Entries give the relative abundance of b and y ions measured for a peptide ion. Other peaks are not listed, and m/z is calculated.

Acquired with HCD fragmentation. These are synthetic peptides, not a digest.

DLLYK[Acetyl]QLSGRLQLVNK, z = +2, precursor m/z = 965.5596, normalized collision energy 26
147.113	15	y1
229.118	36	b2
261.156	100	y2
342.202	63	b3
360.224	43	y3
473.308	42	y4
505.266	17	b4
601.367	19	y5
608.838	25	b10^2+
665.380	18	b11^2+
675.371	25	b5
713.430	24	y12^2+
714.451	5	y6
729.409	64	b12^2+
785.951	54	b13^2+
794.962	68	y13^2+
803.430	18	b6
835.485	17	b14^2+
851.504	52	y14^2+
870.552	4	y7
908.046	58	y15^2+
916.514	16	b7
927.573	35	y8
1003.546	12	b8
1014.605	57	y9
1127.690	42	y10
1216.668	19	b10
1255.748	60	y11
1329.753	31	b11
1425.854	39	y12
1457.811	43	b12
1570.895	46	b13
1588.917	17	y13
1669.964	79	b14
1784.006	13	b15

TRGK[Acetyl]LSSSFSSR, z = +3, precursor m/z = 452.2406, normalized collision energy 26
175.119	8	y1
243.145	30	b4^2+
248.629	9	y4^2+
262.151	8	y2
292.145	5	y5^2+
299.687	12	b5^2+
343.203	34	b6^2+
349.183	58	y3
386.719	4	b7^2+
430.235	4	b8^2+
485.283	100	b4
496.251	75	y4
583.283	78	y5
598.367	56	b5
627.333	2	y11^2+
670.315	54	y6
685.399	23	b6
757.348	30	y7
772.431	10	b7
859.463	8	b8

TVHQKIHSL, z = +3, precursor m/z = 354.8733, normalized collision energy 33
110.071	100	immonium H
132.102	20	y1
201.123	8	b2
219.134	23	y2
338.182	20	b3
356.193	27	y3
422.743	9	b7^2+
431.748	19	y7^2+
481.283	4	y8^2+
594.336	5	b5
597.372	11	y5
707.420	10	b6
725.430	8	y6

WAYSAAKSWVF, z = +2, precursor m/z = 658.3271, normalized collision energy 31
166.086	43	y1
258.124	100	b2
265.155	19	y2
421.187	16	b3
508.219	5	b4
579.256	4	b5
666.361	13	y5
737.398	18	y6
778.388	4	b7
808.435	13	y7
865.420	16	b8
895.467	29	y8
1051.500	14	b9
1058.531	33	y9
1129.568	10	y10
1150.568	6	b10

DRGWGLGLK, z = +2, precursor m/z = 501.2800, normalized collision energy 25
147.113	29	y1
260.197	6	y2
272.135	4	b2
317.218	9	y3
371.685	4	b7^2+
428.227	2	b8^2+
430.302	1	y4
443.767	100	y8^2+
487.324	4	y5
515.236	2	b4
572.258	3	b5
673.403	1	y6
685.342	11	b6
730.425	6	y7
742.363	29	b7
855.447	40	b8

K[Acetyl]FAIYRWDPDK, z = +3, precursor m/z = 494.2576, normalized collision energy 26
147.113	18	y1
262.140	8	y2
318.181	23	b2
359.193	85	y3
389.218	21	b3
408.704	2	y6^2+
411.237	1	b6^2+
490.235	9	y7^2+
502.302	5	b4
546.777	13	y8^2+
561.790	40	b8^2+
582.296	100	y9^2+
655.830	55	y10^2+
667.830	3	b10^2+
821.467	1	b6
979.463	2	y7
1092.547	1	y8
1122.573	4	b8

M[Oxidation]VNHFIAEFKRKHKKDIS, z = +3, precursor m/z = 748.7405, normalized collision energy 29
110.071	5	immonium H
247.111	10	b2
361.154	8	b3
462.256	13	y4
498.213	5	b4
590.351	5	y5
643.888	13	y10^2+
645.281	5	b5
727.410	100	y6
743.928	5	y12^2+
758.365	3	b6
759.406	8	b12^2+
800.470	13	y13^2+
874.004	21	y14^2+
891.983	10	b14^2+
942.534	15	y15^2+
956.030	5	b15^2+
958.445	3	b8
999.555	23	y16^2+
1013.544	3	b16^2+

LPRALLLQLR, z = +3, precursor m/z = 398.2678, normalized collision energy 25
175.119	5	y1
208.634	1	y3^2+
265.176	7	y4^2+
276.187	5	b5^2+
288.203	13	y2
321.719	1	y5^2+
332.729	4	b6^2+
416.262	51	y3
438.282	7	b4
491.830	4	y8^2+
529.346	45	y4
540.356	100	y9^2+
551.366	42	b5
642.430	8	y5
664.450	41	b6
777.535	4	b7

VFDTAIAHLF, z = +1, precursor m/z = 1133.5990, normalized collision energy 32
247.144	6	b2
279.170	9	y2
362.171	12	b3
416.229	93	y3
463.219	10	b4
487.266	43	y4
534.256	59	b5
600.350	15	y5
647.340	32	b6
718.377	44	b7
772.435	7	y7
855.436	100	b8
968.520	51	b9

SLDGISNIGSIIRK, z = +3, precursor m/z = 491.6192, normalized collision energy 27
201.123	16	b2
303.214	1	y2
316.150	3	b3
373.172	2	b4
416.298	2	y3
450.785	1	y8^2+
494.301	17	y9^2+
529.382	1	y4
550.843	4	y10^2+
579.354	25	y11^2+
616.414	3	y5
636.867	100	y12^2+
673.436	19	y6
693.409	2	y13^2+
786.520	4	y7
900.562	3	y8
987.595	7	y9

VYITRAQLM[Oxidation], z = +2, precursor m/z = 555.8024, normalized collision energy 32
166.053	42	y1
263.139	45	b2
279.137	21	y2
376.223	2	b3
424.737	2	y7^2+
506.268	1	y8^2+
633.372	6	b5
634.334	9	y5
704.409	5	b6
735.382	60	y6
832.468	24	b7
848.466	100	y7
945.552	11	b8
1011.529	23	y8

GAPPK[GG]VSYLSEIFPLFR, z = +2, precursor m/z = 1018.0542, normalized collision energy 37
175.119	16	y1
226.119	3	b3
322.187	6	y2
435.271	4	y3
532.324	29	y4
679.393	16	y5
792.477	21	y6
905.499	36	y14^2+
921.519	10	y7
954.025	89	y15^2+
1008.551	43	y8
1121.635	40	y9
1284.699	34	y10
1371.731	100	y11
1470.799	64	y12
1712.937	6	y13
1809.990	16	y14

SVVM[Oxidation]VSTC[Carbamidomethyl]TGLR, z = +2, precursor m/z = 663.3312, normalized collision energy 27
175.119	4	y1
187.108	32	b2
286.176	20	b3
288.203	2	y2
345.224	5	y3
433.212	31	b4
446.272	7	y4
520.747	22	y9^2+
532.280	9	b5
570.281	48	y10^2+
606.303	10	y5
619.312	2	b6
707.350	21	y6
794.383	100	y7
893.451	69	y8
1040.486	36	y9
1139.555	15	y10